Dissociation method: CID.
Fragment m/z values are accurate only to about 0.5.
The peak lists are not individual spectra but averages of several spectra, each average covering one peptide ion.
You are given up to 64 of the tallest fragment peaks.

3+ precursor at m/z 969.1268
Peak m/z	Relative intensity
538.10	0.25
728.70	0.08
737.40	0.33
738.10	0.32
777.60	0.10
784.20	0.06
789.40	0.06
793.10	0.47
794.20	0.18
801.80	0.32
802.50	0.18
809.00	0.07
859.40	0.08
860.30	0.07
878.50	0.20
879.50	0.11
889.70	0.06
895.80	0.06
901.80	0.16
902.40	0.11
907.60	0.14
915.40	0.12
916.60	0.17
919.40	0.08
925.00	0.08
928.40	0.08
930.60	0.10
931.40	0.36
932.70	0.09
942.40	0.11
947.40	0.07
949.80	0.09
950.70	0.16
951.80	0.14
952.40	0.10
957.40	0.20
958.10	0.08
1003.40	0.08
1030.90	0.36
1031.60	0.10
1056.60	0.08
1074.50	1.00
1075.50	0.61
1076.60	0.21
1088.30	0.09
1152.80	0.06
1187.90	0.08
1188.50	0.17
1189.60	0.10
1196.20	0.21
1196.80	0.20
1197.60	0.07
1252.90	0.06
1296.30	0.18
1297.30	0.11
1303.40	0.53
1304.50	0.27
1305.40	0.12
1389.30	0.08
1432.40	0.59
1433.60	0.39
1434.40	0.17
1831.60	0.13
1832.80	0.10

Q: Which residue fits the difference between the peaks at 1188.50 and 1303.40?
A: The gap comes to 114.90. The residue that fits is aspartate (D), residue mass 115.03.

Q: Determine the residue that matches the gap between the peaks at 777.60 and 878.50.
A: Gap of 100.90 observed, consistent with residue mass 101.05 for threonine (T).

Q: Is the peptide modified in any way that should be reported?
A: No, there is none to report.

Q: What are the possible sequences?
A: {"DAQSLSEDRGEDEPSSQPVTSQTVSKK": "firm"}

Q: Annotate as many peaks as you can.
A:
mz,ion
737.40,y14^2
777.60,y7
801.80,y15^2
809.00,b15^2
859.40,y16^2
878.50,y8
879.50,y8 iso1
916.60,b17^2
952.40,y18^2
1030.90,y19^2
1074.50,y10
1075.50,y10 iso1
1088.30,y20^2
1152.80,y21^2
1188.50,b11
1189.60,b11 iso1
1196.20,y22^2
1252.90,y23^2
1296.30,y24^2
1303.40,b12
1304.50,b12 iso1
1432.40,b13
1433.60,b13 iso1
1831.60,b17